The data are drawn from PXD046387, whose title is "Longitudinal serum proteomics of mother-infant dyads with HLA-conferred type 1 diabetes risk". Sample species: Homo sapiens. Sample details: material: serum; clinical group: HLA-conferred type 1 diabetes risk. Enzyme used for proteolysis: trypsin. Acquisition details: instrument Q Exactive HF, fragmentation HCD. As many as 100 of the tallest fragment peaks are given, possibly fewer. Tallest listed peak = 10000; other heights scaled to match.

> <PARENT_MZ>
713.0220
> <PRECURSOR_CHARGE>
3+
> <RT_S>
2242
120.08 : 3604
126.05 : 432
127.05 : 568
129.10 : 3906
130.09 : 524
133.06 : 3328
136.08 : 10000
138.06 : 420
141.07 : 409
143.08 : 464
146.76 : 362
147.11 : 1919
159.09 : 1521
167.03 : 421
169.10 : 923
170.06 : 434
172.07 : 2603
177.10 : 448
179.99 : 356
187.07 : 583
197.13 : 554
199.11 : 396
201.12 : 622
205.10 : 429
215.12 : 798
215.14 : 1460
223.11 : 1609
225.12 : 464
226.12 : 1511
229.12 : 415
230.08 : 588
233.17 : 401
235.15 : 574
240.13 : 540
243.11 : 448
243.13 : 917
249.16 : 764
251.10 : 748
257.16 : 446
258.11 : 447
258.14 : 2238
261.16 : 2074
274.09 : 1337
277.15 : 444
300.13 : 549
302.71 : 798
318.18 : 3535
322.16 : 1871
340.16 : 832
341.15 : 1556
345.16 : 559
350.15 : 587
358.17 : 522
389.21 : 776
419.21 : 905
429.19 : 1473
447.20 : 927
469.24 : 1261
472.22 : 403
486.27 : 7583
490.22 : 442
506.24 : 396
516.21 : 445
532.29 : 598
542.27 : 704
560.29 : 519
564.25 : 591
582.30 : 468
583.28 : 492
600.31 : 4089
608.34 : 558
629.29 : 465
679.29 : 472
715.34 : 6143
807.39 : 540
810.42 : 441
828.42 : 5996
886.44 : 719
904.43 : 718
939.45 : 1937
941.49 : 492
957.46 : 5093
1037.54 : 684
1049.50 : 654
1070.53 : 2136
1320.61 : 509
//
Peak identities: {"147.11": "y1", "261.16": "y2", "318.18": "y3", "389.21": "y4", "486.27": "y5", "600.31": "y6", "715.34": "y7", "358.17": "y7 2+", "828.42": "y8", "957.46": "y9", "1070.53": "y10", "172.07": "b3", "243.11": "b4", "300.13": "b5", "447.20": "b6", "560.29": "b7", "129.10": "y1-H2O", "130.09": "y1-NH3", "469.24": "y5-NH3", "583.28": "y6-NH3", "810.42": "y8-H2O", "939.45": "y9-H2O", "429.19": "b6-H2O", "542.27": "b7-H2O", "886.44": "b11-H2O", "1049.50": "b12-H2O", "215.12": "a4", "419.21": "a6", "532.29": "a7", "169.10": "internal-PA", "177.10": "internal-GF-CO", "201.12": "internal-IS", "205.10": "internal-GF", "215.14": "internal-LE-CO", "223.11": "internal-SY-CO", "225.12": "internal-LE-H2O", "226.12": "internal-PAG", "229.12": "internal-LD", "230.08": "internal-DN", "240.13": "internal-ISG-H2O", "243.13": "internal-LE", "249.16": "internal-YL-CO", "251.10": "internal-SY", "258.14": "internal-ISG", "277.15": "internal-YL", "120.08": "F immonium", "136.08": "Y immonium"}
Sequences that fit: {"GGGAGFISGLSYLELDNPAGNK": "almost certain"}
Mods: none | Calculated monoisotopic mass: 2136.0487 Da | Intensity explained: 76% | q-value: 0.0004 | Protein: Complement component C7 (C7, P10643) | Residues: 379-400 | Taxon: Homo sapiens